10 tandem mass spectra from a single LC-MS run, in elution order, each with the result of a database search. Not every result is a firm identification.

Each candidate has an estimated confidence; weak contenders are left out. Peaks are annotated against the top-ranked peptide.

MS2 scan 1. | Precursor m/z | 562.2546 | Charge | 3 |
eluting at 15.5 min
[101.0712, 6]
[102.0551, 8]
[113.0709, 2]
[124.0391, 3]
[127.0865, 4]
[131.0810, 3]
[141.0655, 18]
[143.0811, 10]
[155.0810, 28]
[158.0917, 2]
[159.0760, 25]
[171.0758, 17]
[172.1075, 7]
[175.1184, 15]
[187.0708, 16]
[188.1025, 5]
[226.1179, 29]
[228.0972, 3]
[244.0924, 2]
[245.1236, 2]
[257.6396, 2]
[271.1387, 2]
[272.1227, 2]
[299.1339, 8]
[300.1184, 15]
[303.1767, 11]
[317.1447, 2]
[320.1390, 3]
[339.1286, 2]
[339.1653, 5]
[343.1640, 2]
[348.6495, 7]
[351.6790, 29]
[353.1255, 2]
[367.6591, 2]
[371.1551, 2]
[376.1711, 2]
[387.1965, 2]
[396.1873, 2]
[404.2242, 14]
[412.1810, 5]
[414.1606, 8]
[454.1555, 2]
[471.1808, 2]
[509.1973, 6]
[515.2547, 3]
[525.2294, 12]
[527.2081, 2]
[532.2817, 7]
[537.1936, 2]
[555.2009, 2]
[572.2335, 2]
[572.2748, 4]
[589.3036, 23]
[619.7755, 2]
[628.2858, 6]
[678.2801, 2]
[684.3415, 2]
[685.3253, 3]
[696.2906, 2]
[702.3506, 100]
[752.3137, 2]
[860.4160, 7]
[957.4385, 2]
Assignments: 101.0712 imm. Q; 102.0551 imm. E; 127.0865 internal PG-CO; 143.0811 internal P[+15.9949]G-CO; 155.0810 internal PG; 158.0917 y1-NH3; 159.0760 a2; 171.0758 internal P[+15.9949]G; 175.1184 y1; 187.0708 b2; 226.1179 internal PGA; 244.0924 internal EN; 257.6396 y5-H2O^2; 272.1227 internal GTP[+15.9949]; 299.1339 internal P[+15.9949]GQ; 300.1184 internal P[+15.9949]GE; 303.1767 y3; 339.1653 internal PGAP[+15.9949]; 343.1640 y7-NH3^2; 351.6790 y7^2; 371.1551 internal AP[+15.9949]GE; 387.1965 y4-NH3; 396.1873 internal PGAP[+15.9949]G; 404.2242 y4; 412.1810 b5; 414.1606 internal P[+15.9949]GEN; 471.1808 internal P[+15.9949]GENG; 515.2547 y5-NH3; 525.2294 b6; 532.2817 y5; 572.2335 internal P[+15.9949]GENGT; 572.2748 y6-NH3; 589.3036 y6; 628.2858 y13-H2O^2; 684.3415 y7-H2O; 685.3253 y7-NH3; 702.3506 y7; 860.4160 y9; 957.4385 y10-NH3
Possible sequences:
1) GEPGAP[+15.9949]GENGTP[+15.9949]GQTGAR (0.55)
2) GEP[+15.9949]GAPGENGTP[+15.9949]GQTGAR (0.20)
3) other (0.25)
Measured neutral mass: 1683.742 Da

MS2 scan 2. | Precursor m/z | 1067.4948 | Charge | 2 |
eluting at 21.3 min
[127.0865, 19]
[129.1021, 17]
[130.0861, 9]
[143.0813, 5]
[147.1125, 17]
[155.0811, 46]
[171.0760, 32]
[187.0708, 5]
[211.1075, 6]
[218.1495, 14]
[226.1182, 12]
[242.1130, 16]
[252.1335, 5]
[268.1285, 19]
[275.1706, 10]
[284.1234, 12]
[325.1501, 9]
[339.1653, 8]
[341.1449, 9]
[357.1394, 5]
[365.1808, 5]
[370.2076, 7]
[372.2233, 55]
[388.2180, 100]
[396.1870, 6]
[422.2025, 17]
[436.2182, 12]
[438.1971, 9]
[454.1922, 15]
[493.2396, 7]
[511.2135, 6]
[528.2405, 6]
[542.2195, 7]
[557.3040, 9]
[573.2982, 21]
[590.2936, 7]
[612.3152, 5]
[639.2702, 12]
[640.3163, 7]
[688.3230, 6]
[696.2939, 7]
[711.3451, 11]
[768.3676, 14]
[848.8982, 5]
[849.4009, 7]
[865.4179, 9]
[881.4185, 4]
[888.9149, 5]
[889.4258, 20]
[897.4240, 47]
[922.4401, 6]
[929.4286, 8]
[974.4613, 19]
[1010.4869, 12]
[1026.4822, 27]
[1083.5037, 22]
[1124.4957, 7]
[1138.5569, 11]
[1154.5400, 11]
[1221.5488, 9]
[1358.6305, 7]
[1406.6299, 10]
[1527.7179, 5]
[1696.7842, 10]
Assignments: 127.0865 internal PG-CO; 129.1021 y1-H2O; 130.0861 y1-NH3; 143.0813 internal P[+15.9949]G-CO; 147.1125 y1; 155.0811 internal PG; 171.0760 internal P[+15.9949]G; 187.0708 b2; 211.1075 internal PP[+15.9949]; 218.1495 y2; 226.1182 internal GPA; 242.1130 internal QP[+15.9949]; 252.1335 internal PGP; 268.1285 internal GPP[+15.9949]; 275.1706 y3; 284.1234 b3; 325.1501 internal GPP[+15.9949]G; 339.1653 internal P[+15.9949]GPA; 341.1449 b4; 357.1394 internal P[+15.9949]GAD; 365.1808 internal PGPP[+15.9949]; 370.2076 y4-H2O; 388.2180 y4; 396.1870 internal P[+15.9949]GPAG; 422.2025 internal PGPP[+15.9949]G; 436.2182 internal PP[+15.9949]GPA; 438.1971 b5; 454.1922 internal PP[+15.9949]GAD; 493.2396 internal PP[+15.9949]GPAG; 511.2135 internal PP[+15.9949]GADG; 542.2195 internal P[+15.9949]GADGQ; 573.2982 y6; 688.3230 y7; 848.8982 y19^2; 849.4009 y19^2 isotope; 888.9149 y20-NH3^2; 897.4240 y20^2; 929.4286 y10; 974.4613 y22^2; 1026.4822 y11; 1083.5037 y12; 1154.5400 y13; 1358.6305 y15; 1696.7842 y19
Possible sequences:
1) GEPGPP[+15.9949]GPAGFAGPP[+15.9949]GADGQP[+15.9949]GAK (0.70)
2) GEPGPPGP[+15.9949]AGFAGPP[+15.9949]GADGQP[+15.9949]GAK (0.05)
3) other (0.25)
Measured neutral mass: 2132.975 Da

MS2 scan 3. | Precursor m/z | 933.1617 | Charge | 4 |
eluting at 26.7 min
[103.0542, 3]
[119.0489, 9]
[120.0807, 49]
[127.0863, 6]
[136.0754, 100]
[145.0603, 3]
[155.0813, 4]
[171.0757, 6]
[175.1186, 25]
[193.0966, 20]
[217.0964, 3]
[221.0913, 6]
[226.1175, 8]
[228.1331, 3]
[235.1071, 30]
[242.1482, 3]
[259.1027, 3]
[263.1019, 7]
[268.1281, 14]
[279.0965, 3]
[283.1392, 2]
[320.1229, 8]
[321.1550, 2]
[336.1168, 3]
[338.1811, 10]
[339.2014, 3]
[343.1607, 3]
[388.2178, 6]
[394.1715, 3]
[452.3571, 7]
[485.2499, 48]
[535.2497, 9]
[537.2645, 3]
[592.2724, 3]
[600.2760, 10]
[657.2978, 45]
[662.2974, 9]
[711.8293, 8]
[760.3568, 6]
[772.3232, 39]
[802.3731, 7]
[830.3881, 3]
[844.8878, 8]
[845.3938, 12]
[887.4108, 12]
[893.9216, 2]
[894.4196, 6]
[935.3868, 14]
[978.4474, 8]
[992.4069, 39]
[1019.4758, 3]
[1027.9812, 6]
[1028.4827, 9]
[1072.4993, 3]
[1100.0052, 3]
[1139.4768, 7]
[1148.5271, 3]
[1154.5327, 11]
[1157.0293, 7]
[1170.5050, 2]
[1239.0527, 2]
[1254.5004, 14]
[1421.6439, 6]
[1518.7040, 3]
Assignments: 120.0807 imm. F; 127.0863 a2; 136.0754 imm. Y; 145.0603 internal SG; 155.0813 b2; 171.0757 internal P[+15.9949]G; 175.1186 y1; 193.0966 internal GY-CO; 221.0913 internal GY; 226.1175 internal PQ; 235.1071 internal DF-CO; 259.1027 internal SGGG; 263.1019 internal DF; 268.1281 internal GPP[+15.9949]; 279.0965 internal YD; 283.1392 b3; 320.1229 internal DFG; 321.1550 y2-NH3; 336.1168 internal GYD; 338.1811 y2; 485.2499 y3; 535.2497 internal PP[+15.9949]GP[+15.9949]PG; 537.2645 internal P[+15.9949]GP[+15.9949]PGV; 600.2760 y4; 657.2978 y5; 662.2974 b7; 772.3232 y6; 830.3881 b9; 844.8878 b19^2; 845.3938 b19^2 isotope; 887.4108 b10; 935.3868 y7; 978.4474 b22^2; 992.4069 y8; 1019.4758 b23-NH3^2; 1027.9812 b23^2; 1028.4827 b23^2 isotope; 1100.0052 b25^2; 1139.4768 y9; 1148.5271 b27-NH3^2; 1154.5327 b13; 1157.0293 b27^2; 1254.5004 y10; 1421.6439 b16; 1518.7040 b17
Possible sequences:
1) GPQGHQGPAGPP[+15.9949]GP[+15.9949]PGPP[+15.9949]GP[+15.9949]PGVSGGGYDFGYDGDFYR (0.20)
2) GPQGHQGPAGP[+15.9949]PGPP[+15.9949]GPP[+15.9949]GP[+15.9949]PGVSGGGYDFGYDGDFYR (0.20)
3) GPQGHQGPAGP[+15.9949]PGP[+15.9949]PGPP[+15.9949]GPP[+15.9949]GVSGGGYDFGYDGDFYR (0.20)
4) other (0.40)
Measured neutral mass: 3728.618 Da

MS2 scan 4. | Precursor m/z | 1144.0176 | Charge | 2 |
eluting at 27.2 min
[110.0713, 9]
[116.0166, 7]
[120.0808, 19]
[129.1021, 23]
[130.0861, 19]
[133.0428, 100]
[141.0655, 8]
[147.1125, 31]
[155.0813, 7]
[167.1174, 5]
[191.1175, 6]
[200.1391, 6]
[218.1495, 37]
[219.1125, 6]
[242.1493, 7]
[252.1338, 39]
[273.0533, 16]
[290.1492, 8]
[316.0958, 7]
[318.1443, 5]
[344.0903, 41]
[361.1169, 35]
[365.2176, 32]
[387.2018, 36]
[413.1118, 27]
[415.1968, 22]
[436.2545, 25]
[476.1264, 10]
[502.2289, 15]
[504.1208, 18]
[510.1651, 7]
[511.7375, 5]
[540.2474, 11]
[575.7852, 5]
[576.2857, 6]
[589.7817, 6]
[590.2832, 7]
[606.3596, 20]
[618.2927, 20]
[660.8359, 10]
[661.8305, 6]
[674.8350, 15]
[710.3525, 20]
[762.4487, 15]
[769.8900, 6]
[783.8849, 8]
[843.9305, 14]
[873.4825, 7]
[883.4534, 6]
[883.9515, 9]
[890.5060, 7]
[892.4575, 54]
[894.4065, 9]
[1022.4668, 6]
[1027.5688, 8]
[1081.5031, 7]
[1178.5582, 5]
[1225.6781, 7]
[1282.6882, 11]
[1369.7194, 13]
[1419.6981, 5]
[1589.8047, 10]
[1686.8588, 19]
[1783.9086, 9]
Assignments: 110.0713 imm. H; 116.0166 a1; 120.0808 imm. F; 129.1021 y1-H2O; 130.0861 y1-NH3; 133.0428 imm. C(cam); 147.1125 y1; 155.0813 internal PG; 191.1175 internal AF-CO; 200.1391 y2-H2O; 218.1495 y2; 219.1125 internal AF; 242.1493 internal GLA; 252.1338 internal PPG; 273.0533 b2; 290.1492 internal AFA; 316.0958 a3; 318.1443 internal PGY; 344.0903 b3; 361.1169 internal EAC[+57.0215]; 365.2176 y3; 415.1968 internal PPGY; 436.2545 y4; 476.1264 a4; 502.2289 internal PPGYS; 504.1208 b4; 606.3596 y6; 762.4487 y8; 843.9305 y17^2; 873.4825 y9-NH3; 883.4534 y18-H2O^2; 883.9515 y18-NH3^2; 890.5060 y9; 892.4575 y18^2; 1027.5688 y10; 1282.6882 y13; 1369.7194 y14; 1589.8047 y16; 1686.8588 y17; 1783.9086 y18
Possible sequences:
1) C[+39.9949]EAC[+57.0215]PPGYSGPTHQGVGLAFAK (0.75)
2) other (0.25)
Measured neutral mass: 2286.021 Da

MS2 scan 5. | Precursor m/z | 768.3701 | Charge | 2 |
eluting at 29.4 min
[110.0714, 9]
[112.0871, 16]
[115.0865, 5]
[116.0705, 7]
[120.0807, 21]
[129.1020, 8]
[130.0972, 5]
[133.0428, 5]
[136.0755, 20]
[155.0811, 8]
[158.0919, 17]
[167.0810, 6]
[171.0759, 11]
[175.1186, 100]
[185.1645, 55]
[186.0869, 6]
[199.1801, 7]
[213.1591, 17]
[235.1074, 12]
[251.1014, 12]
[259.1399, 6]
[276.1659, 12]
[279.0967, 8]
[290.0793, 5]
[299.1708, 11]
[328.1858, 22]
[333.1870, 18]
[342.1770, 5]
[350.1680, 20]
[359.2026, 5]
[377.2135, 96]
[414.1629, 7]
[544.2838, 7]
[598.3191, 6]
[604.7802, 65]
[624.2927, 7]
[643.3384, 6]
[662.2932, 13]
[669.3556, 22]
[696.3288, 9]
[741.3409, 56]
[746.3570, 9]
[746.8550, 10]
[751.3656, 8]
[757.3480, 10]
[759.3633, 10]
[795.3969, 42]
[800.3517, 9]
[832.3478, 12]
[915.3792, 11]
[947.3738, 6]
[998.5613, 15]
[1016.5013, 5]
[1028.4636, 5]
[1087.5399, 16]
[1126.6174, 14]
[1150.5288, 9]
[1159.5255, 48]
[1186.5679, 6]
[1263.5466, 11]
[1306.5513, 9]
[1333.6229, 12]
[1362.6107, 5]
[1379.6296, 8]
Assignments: 112.0871 imm. R-NH3; 120.0807 imm. F; 136.0755 imm. Y; 158.0919 y1-NH3; 175.1186 y1; 185.1645 a2; 213.1591 b2; 259.1399 y2-NH3; 276.1659 y2; 328.1858 internal LDV; 350.1680 b3; 359.2026 y3-H2O; 377.2135 y3; 414.1629 internal D[+21.9819]YL; 662.2932 y11^2; 696.3288 y6; 741.3409 b6; 759.3633 parent-H2O^2; 795.3969 y7; 1159.5255 b10; 1186.5679 y10; 1306.5513 y11-NH3
Possible sequences:
1) LVDYLDVGFDTTR with a sodium ion in place of a proton (+21.982 Da) (unlocalised) (0.90)
Measured neutral mass: 1534.726 Da

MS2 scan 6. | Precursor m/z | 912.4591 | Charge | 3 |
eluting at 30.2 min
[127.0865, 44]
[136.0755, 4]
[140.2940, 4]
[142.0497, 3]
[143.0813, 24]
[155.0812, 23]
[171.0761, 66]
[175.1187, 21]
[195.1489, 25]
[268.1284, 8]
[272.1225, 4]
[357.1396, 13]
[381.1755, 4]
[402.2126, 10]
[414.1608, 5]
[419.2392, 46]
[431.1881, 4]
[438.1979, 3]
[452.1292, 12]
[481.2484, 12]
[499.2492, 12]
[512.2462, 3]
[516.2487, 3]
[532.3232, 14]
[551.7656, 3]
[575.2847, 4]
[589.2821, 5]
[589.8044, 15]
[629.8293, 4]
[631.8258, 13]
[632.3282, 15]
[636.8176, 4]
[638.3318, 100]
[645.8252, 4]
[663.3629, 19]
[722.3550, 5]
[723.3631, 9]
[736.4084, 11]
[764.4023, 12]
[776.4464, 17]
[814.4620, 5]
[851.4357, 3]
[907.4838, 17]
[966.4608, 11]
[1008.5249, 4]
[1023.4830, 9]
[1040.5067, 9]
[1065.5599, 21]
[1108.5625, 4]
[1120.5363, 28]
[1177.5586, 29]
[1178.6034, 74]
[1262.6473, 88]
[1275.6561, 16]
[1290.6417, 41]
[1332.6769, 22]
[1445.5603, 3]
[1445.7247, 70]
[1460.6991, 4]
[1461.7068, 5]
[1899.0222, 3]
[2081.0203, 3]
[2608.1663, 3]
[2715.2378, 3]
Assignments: 127.0865 a2; 143.0813 internal P[+15.9949]G-CO; 155.0812 b2; 171.0761 internal P[+15.9949]G; 175.1187 y1; 268.1284 b3; 272.1225 internal P[+15.9949]GT; 357.1396 internal P[+15.9949]GAD; 381.1755 internal P[+15.9949]GPP[+15.9949]; 402.2126 y3-NH3; 414.1608 internal P[+15.9949]GADG; 419.2392 y3; 438.1979 internal P[+15.9949]GPP[+15.9949]G; 481.2484 b5; 516.2487 internal P[+15.9949]GTML; 532.3232 y4; 551.7656 b12-H2O^2; 589.2821 b13^2; 589.8044 y10^2; 636.8176 b14-H2O^2; 638.3318 y11^2; 645.8252 b14^2; 663.3629 y5; 723.3631 y13^2; 736.4084 a8; 764.4023 b8; 776.4464 y6; 907.4838 y7; 1065.5599 y9; 1120.5363 b12; 1177.5586 b13; 1178.6034 y10; 1262.6473 a14; 1275.6561 y11; 1290.6417 b14; 1332.6769 y12; 1445.7247 y13; 1460.6991 b16; 1461.7068 b16 isotope
Possible sequences:
1) GPP[+15.9949]GRP[+15.9949]GLP[+15.9949]GADGLP[+15.9949]GPP[+15.9949]GTMLMLPFR (0.70)
2) other (0.30)
Measured neutral mass: 2734.355 Da

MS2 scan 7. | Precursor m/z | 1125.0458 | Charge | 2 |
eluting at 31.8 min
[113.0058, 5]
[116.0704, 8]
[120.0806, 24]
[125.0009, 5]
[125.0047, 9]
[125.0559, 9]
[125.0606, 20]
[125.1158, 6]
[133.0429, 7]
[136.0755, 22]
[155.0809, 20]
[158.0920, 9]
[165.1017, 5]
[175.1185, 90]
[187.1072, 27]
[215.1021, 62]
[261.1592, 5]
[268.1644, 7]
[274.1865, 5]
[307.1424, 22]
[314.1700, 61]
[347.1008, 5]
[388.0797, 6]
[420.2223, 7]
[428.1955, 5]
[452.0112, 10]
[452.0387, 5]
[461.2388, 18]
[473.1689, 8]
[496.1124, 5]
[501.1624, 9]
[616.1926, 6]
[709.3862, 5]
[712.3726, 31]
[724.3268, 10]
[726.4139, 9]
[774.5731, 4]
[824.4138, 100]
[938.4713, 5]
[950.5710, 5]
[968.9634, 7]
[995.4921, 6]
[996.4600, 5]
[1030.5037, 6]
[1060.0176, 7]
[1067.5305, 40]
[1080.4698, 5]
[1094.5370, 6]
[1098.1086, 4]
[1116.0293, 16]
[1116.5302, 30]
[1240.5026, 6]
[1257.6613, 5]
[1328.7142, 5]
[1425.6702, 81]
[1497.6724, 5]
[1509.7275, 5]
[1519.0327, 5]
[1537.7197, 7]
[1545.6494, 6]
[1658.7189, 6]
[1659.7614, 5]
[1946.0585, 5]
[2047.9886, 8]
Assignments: 120.0806 imm. F; 136.0755 imm. Y; 155.0809 internal GP; 158.0920 y1-NH3; 175.1185 y1; 187.1072 a2; 215.1021 b2; 261.1592 internal FL; 274.1865 y2; 314.1700 b3; 420.2223 y3-NH3; 461.2388 b4; 712.3726 y5; 824.4138 b7; 938.4713 y7; 995.4921 y8; 1067.5305 y19^2; 1116.0293 parent-H2O^2; 1116.5302 parent-NH3^2; 1425.6702 y13; 1537.7197 b15; 1545.6494 y14-NH3
Possible sequences:
1) DVVFLIDGSQSAGPEFQYVR and a sodium ion in place of a proton (+21.982 Da), position not fixed by the fragments (0.90)
Measured neutral mass: 2248.077 Da

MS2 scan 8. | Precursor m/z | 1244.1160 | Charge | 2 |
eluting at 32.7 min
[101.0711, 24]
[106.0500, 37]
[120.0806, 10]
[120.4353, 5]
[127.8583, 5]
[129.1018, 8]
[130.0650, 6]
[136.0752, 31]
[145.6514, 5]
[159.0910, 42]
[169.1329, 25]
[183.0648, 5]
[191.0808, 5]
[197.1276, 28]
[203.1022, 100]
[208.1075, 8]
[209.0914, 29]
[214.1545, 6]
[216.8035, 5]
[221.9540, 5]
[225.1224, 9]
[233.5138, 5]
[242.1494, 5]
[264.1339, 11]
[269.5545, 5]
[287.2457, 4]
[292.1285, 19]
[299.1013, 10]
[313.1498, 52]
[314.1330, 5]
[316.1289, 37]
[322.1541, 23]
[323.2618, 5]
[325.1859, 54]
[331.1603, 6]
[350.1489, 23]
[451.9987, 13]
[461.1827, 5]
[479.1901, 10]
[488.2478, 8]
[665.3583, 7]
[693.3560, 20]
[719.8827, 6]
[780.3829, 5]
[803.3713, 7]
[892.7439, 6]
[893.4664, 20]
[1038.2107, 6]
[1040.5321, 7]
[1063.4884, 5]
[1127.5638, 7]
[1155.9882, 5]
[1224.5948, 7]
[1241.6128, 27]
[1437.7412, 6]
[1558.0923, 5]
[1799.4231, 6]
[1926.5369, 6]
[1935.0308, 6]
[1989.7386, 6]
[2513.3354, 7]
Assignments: 101.0711 imm. Q; 106.0500 y1; 120.0806 imm. F; 136.0752 imm. Y; 159.0910 imm. W; 169.1329 internal PV-CO; 197.1276 internal PV; 203.1022 y2; 214.1545 internal IQ-CO; 242.1494 internal IQ; 264.1339 internal QY-CO; 292.1285 internal QY; 313.1498 y3-H2O; 314.1330 y3-NH3; 316.1289 internal WE; 322.1541 internal YW-CO; 325.1859 internal PVQ; 331.1603 y3; 350.1489 internal YW; 461.1827 internal YWE-H2O; 479.1901 internal YWE; 488.2478 internal PVQY; 665.3583 a7; 693.3560 b7; 780.3829 b8; 803.3713 internal PVQYWE; 893.4664 b9; 1040.5321 b10; 1127.5638 b11; 1224.5948 b12-NH3; 1241.6128 b12; 1437.7412 b14
Possible sequences:
1) KASYSGVSLFSNPVQYWEIQPS (0.90)
Formula: C115H167N27O35
Theoretical neutral mass: 2486.2118 Da
Bonds covered: 10 of 21
Measured neutral mass: 2486.217 Da

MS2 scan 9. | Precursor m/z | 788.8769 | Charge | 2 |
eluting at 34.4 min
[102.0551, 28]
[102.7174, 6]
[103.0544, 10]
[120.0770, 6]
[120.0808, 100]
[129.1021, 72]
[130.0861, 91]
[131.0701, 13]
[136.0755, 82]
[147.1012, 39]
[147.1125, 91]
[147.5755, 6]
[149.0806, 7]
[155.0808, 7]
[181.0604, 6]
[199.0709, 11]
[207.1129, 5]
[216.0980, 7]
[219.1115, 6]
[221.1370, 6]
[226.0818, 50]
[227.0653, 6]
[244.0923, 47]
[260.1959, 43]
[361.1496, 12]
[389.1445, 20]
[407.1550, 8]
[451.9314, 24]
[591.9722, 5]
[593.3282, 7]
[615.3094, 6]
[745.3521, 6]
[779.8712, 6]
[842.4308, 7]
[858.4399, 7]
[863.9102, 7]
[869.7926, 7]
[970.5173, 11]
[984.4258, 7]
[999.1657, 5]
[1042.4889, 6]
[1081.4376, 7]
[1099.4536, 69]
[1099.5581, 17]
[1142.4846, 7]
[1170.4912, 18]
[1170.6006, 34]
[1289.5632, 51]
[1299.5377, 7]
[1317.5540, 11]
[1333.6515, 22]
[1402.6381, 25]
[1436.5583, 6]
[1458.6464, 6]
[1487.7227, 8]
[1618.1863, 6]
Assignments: 102.0551 a1; 120.0808 imm. F; 129.1021 y1-H2O; 130.0861 y1-NH3; 136.0755 imm. Y; 147.1125 y1; 216.0980 a2; 219.1115 internal AF; 226.0818 b2-H2O; 227.0653 b2-NH3; 244.0923 b2; 260.1959 y2; 389.1445 b3-H2O; 407.1550 b3; 593.3282 y5; 779.8712 parent-H2O^2; 970.5173 y8; 984.4258 b8; 1081.4376 b9-H2O; 1099.4536 b9; 1099.5581 y9; 1170.4912 b10; 1170.6006 y10; 1289.5632 a11; 1299.5377 b11-H2O; 1317.5540 b11; 1333.6515 y11
Possible sequences:
1) ENYAELLEDAFLK with a sodium ion in place of a proton (+21.982 Da) (unlocalised) (0.90)
Measured neutral mass: 1575.739 Da

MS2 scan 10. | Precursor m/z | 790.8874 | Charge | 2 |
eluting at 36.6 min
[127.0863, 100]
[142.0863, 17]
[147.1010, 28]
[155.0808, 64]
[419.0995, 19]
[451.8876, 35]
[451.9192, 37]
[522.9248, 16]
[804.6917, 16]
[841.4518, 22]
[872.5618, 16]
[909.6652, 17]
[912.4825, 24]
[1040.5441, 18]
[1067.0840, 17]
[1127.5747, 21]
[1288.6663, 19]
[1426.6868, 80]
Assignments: 127.0863 a2; 155.0808 b2; 841.4518 y9; 912.4825 y10; 1040.5441 y12; 1127.5747 y13; 1426.6868 y16
Possible sequences:
1) GPP[+15.9949]GESGAAGPTGPIGSR (0.40)
2) other (0.60)
Measured neutral mass: 1579.760 Da

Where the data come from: The analysed material came from Homo sapiens. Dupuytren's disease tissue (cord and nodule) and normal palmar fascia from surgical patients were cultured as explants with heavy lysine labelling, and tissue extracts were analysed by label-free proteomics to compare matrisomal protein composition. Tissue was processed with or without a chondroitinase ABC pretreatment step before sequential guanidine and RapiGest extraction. Peptides were produced with trypsin as the protease. Acquisition instrument: Q Exactive.